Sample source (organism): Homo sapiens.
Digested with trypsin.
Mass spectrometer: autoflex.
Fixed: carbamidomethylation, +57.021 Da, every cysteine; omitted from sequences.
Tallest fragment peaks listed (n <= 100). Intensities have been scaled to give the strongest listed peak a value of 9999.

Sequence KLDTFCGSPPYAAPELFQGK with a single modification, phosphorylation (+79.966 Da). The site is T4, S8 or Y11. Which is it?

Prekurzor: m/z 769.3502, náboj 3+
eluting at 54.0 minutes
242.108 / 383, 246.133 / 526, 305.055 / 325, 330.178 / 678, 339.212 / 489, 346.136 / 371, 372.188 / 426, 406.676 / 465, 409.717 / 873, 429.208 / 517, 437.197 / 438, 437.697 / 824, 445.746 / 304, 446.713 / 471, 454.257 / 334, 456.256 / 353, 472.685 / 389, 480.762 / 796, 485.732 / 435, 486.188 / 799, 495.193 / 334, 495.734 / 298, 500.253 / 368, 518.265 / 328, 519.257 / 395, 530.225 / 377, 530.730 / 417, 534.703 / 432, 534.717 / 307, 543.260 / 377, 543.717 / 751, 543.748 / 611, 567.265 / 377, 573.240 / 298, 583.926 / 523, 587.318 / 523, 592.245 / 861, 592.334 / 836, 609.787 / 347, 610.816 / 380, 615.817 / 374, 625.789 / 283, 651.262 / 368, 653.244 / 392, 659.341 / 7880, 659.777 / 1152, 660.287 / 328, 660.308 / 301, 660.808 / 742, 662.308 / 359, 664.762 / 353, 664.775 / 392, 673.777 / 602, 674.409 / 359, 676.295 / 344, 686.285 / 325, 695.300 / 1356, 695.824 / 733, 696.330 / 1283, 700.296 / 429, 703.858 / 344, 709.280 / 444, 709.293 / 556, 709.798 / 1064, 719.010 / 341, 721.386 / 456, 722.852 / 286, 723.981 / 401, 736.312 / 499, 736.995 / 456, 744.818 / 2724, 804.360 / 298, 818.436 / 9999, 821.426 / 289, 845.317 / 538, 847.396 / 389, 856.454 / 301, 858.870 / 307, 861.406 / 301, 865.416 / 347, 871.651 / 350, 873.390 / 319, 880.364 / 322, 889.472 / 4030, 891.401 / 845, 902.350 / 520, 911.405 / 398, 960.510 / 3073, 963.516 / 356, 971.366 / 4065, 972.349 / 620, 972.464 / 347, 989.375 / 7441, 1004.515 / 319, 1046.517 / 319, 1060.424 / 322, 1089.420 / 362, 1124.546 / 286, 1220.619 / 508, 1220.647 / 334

Looking at b6 at 845.317 and b7 at 902.350, the match is with T4, not with S8. b10++ at 592.245, y12++ at 659.341 and b8 at 989.375: consistent with T4, not with Y11. site: T4 | peptide: KLDT(ph)FCGSPPYAAPELFQGK.

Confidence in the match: 99%
What each peak is: y5 592.33, y6 721.39, y7 818.44, y7++ 409.72, y8 889.47, y9 960.51, y9++ 480.76, y11 1220.62, y11++ 610.82, y12++ 659.34, b6 845.32, b7 902.35, b8 989.38, b8++ 495.19, b9++ 543.72, b10++ 592.25, b11++ 673.78, b12++ 709.29, b13++ 744.82, y14-NH3++ 722.85, b5-H3PO4 587.32, b7-H3PO4 804.36, b8-H3PO4 891.40, b8-H2O 971.37, b8-NH3 972.35, b8-H2O++ 486.19, b9-H2O++ 534.72, b10-H3PO4++ 543.26, b11-H2O++ 664.78, b12-H3PO4++ 660.31, b12-H2O++ 700.30, b13-H3PO4++ 695.82, b13-NH3++ 736.31, b16-H3PO4++ 865.42, internal PPYA 429.21